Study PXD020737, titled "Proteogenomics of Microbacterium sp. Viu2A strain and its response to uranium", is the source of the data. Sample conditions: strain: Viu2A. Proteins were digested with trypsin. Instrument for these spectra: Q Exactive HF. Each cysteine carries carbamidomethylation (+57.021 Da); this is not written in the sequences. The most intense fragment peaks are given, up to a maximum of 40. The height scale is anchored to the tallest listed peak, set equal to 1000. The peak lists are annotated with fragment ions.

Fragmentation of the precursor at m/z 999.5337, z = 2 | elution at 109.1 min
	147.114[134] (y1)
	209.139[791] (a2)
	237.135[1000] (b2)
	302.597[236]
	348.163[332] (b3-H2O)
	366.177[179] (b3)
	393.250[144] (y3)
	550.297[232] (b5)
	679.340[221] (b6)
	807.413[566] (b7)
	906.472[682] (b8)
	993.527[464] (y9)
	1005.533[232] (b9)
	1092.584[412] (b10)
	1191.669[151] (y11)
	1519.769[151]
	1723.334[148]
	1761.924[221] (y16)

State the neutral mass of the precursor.
That works out to 1997.053 Da: (m/z − 1.00728) × 2.

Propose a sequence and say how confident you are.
{"HVELAEQVVSVGEEVFVK": 0.99}

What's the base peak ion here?
m/z 237.135: b2, the first 2 residues (HV), charge 1+.